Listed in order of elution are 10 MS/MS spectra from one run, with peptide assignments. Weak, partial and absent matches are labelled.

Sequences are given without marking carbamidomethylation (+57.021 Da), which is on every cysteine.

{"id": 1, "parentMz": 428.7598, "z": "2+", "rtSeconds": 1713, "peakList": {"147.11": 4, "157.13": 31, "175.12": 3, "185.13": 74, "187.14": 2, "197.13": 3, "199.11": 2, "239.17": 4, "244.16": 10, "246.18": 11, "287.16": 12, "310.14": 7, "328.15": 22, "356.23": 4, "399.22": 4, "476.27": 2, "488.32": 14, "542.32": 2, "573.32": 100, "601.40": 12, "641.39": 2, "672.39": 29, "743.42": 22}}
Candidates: {"IAVPTEVK": 0.95}
Modified residues: none
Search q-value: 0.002
Neutral mass: 855.505 Da
Assigned peaks:
y(1)	147.11
y(2)	246.18
y(4)	476.27
y(5)	573.32
y(5)^2	287.16
y(6)	672.39
y(7)	743.42
b(2)	185.13
a(2)	157.13
internal VP	197.13
internal PT	199.11
internal PTE-18	310.14
internal PTE	328.15

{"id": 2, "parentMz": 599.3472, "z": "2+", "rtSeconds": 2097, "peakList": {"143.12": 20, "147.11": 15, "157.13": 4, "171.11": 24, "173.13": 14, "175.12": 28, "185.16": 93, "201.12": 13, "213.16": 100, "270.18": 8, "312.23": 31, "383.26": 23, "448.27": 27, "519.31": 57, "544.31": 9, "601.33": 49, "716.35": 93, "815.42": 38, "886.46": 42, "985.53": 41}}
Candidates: {"LVVAVDGPSGVGK": 0.99}
Modified residues: none
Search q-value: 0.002
Neutral mass: 1196.680 Da
Assigned peaks:
y(1)	147.11
y(6)	544.31
y(7)	601.33
y(8)	716.35
y(9)	815.42
y(10)	886.46
y(11)	985.53
b(2)	213.16
b(3)	312.23
b(4)	383.26
a(2)	185.16
internal VA-28	143.12
internal VA	171.11
internal VVA	270.18

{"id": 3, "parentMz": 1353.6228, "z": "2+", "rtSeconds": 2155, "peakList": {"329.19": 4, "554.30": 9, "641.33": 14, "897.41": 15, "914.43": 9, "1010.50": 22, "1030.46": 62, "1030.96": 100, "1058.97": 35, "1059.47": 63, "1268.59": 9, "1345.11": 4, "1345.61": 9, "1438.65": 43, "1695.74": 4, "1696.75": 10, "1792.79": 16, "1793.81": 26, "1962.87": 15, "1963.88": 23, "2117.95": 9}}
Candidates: unassigned
Neutral mass: 2705.231 Da

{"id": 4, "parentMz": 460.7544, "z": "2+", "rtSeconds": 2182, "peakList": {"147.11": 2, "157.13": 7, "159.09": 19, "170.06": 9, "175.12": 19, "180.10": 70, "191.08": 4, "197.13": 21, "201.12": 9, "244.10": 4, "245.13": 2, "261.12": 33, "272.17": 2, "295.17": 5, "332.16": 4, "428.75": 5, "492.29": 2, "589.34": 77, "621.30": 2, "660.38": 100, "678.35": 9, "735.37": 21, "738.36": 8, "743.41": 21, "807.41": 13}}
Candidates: {"IM[+15.9949]APFVAR": 0.90}
Modified residues: oxidation on M2
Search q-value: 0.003
Neutral mass: 919.494 Da
Assigned peaks:
y(1)	175.12
y(4)	492.29
y(5)	589.34
y(5)^2	295.17
y(6)	660.38
y(7)	807.41
b(2)	261.12
b(3)	332.16
y(7)-64	743.41
b(2)-64	197.13
precursor-64^2	428.75
internal PF	245.13

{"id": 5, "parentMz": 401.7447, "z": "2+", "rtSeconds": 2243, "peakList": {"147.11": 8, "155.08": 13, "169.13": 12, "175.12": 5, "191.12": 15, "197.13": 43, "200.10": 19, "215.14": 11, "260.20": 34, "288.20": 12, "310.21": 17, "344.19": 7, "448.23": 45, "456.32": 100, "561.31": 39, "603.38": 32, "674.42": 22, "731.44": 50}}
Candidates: {"AGAFPVIK": 0.98}
Modified residues: none
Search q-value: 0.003
Neutral mass: 801.475 Da
Assigned peaks:
y(1)	147.11
y(2)	260.20
y(4)	456.32
y(5)	603.38
y(6)	674.42
y(7)	731.44
b(3)	200.10
internal PV-28	169.13
internal PV	197.13
internal PVI	310.21
internal FPV	344.19

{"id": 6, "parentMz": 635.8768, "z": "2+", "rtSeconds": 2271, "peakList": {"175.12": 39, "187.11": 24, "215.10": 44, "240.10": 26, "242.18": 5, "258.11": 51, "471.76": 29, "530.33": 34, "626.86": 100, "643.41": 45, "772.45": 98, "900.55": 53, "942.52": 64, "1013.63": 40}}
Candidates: {"EQLKEILIER": 0.90}
Modified residues: none
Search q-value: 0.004
Neutral mass: 1269.739 Da
Assigned peaks:
y(1)	175.12
y(4)	530.33
y(5)	643.41
y(6)	772.45
y(7)	900.55
y(8)	1013.63
b(2)	258.11
b(2)-18	240.10
precursor-18^2	626.86
internal LK	242.18

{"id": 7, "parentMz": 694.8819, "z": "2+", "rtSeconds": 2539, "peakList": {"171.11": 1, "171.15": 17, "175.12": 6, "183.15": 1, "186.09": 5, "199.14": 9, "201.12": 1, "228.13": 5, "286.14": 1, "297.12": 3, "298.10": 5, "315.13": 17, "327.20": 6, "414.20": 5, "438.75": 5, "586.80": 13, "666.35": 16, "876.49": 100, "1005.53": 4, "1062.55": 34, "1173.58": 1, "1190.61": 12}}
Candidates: {"VVQGEPIGTFVSR": 0.98}
Modified residues: none
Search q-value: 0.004
Neutral mass: 1387.749 Da
Assigned peaks:
y(1)	175.12
y(6)	666.35
y(8)	876.49
y(8)^2	438.75
y(9)	1005.53
y(10)	1062.55
y(11)	1190.61
b(2)	199.14
b(3)	327.20
y(11)-17	1173.58
y(11)-18^2	586.80
a(2)	171.15
internal IG	171.11
internal QG	186.09
internal VQ	228.13
internal QGE-18	297.12
internal QGE	315.13
internal VQGE	414.20

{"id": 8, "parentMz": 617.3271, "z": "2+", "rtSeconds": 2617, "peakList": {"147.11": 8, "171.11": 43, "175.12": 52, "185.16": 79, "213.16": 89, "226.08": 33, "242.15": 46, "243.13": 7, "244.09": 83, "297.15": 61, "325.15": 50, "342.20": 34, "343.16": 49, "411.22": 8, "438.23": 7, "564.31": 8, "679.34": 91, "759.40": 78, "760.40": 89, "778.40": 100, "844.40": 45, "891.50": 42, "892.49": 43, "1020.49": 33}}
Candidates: {"ENVLVDQAFAK": 0.98}
Modified residues: none
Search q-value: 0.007
Neutral mass: 1232.640 Da
Assigned peaks:
y(1)	147.11
y(5)	564.31
y(6)	679.34
y(7)	778.40
b(2)	244.09
b(3)	343.16
y(7)-18	760.40
b(2)-18	226.08
b(3)-18	325.15
b(4)-18	438.23
internal VL-28	185.16
internal VL	213.16

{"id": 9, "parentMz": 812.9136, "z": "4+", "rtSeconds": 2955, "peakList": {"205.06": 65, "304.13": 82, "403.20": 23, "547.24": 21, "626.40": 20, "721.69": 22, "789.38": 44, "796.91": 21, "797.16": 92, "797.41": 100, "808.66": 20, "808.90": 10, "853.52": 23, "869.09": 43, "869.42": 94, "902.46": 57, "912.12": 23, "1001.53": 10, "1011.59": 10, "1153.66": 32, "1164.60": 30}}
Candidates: {"GM[+15.9949]VVIKPGSTTPHTDFEATVYVLNKEEGGR": 0.90}
Modified residues: oxidation on M2
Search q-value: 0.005
Neutral mass: 3247.625 Da
Assigned peaks:
y(5)	547.24
y(7)	789.38
y(8)	902.46
y(9)	1001.53
y(10)	1164.60
y(24)^3	869.09
b(2)	205.06
b(3)	304.13
b(4)	403.20
precursor-64^4	796.91
precursor-17^4	808.66
precursor-17^4 M+1	808.90
y(24)^3 M+1	869.42

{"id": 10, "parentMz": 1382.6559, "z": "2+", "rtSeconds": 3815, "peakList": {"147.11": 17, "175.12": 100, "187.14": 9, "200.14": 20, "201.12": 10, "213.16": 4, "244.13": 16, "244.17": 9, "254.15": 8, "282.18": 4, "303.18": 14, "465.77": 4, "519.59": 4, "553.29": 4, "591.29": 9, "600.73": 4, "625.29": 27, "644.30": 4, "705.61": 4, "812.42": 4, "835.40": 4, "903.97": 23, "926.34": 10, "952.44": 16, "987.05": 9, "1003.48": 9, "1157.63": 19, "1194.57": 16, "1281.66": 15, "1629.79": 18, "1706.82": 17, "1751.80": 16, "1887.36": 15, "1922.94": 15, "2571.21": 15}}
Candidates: no confident match
Neutral mass: 2763.297 Da

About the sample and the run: Protease: trypsin. The measurements were made on Q Exactive.